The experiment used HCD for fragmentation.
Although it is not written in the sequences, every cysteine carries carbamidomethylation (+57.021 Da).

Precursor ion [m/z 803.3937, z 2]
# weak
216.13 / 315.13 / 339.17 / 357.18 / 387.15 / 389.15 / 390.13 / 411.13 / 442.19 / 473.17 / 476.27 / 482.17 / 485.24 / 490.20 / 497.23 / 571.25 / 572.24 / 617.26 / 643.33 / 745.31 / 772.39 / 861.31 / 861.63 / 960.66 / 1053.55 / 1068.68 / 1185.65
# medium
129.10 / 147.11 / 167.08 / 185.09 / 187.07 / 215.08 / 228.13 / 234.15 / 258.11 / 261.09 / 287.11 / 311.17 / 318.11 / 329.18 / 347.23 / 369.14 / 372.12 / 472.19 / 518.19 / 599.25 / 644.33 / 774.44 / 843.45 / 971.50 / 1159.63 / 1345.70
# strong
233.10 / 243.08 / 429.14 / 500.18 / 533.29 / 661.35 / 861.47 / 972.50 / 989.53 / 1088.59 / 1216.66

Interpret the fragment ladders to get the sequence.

The precursor, m/z 803.3937 with charge state 2+, has neutral mass 1604.773 Da.

y-ion series, C-terminus onward, starting at 19.018 (water plus a proton):
y1 147.11: +128.09 = K
y2 234.15: +87.04 = S
y3 347.23: +113.08 = L/I
y4 476.27: +129.04 = E
y5 533.29: +57.02 = G
y6 661.35: +128.06 = Q
y7 774.44: +113.09 = L/I
y8 861.47: +87.03 = S
y9 989.53: +128.06 = Q
y10 1088.59: +99.06 = V
y11 1159.63: +71.04 = A
y12 1216.66: +57.03 = G
y13 1345.70: +129.04 = E
Gap between the last y ion and the whole peptide (MH+): 260.08 = a mass that would fit E + M

The b ladder begins at 1.007 (a proton) and is read from the N-terminus:
b2 261.09: +260.08 = a mass that would fit E + M
b3 390.13: +129.04 = E
b ion 518.19: +128.06 = a mass that would fit Q, or A + G
b ion 617.26: +99.07 = V

Reading, N- to C-terminus: {260.08}EGAVQSLQGELSK (unresolved stretches are given as masses). I and L are not distinguished.

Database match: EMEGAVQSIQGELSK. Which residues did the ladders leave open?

- EM: calculated 260.083, observed 260.08
Whole peptide: calculated 1604.772 Da, measured 1604.773.

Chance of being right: 0.99
Labelled peaks: y1 +K (147.11); y2 +S (234.15); y3 +L (347.23); y4 +E (476.27); y5 +G (533.29); y6 +Q (661.35); y7 +I (774.44); y8 +S (861.47); y9 +Q (989.53); y10 +V (1088.59); y11 +A (1159.63); y12 +G (1216.66); y13 +E (1345.70); b2 +EM (261.09); b3 +E (390.13); b5 +GA (518.19); b6 +V (617.26); y1-H2O (129.10); y2-H2O (216.13); y6-H2O (643.33); y6-NH3 (644.33); y8-H2O (843.45); y9-NH3 (972.50); b2-H2O (243.08); b3-H2O (372.12); b4-H2O (429.14); b5-H2O (500.18); b6-H2O (599.25); a2 (233.10); a5 (490.20); internal-EG (187.07); internal-VQ (228.13); internal-EGA (258.11); internal-QSI-H2O (311.17); internal-QGE (315.13); internal-MEG (318.11); internal-QSI (329.18); internal-EGAV (357.18); internal-MEGA (389.15)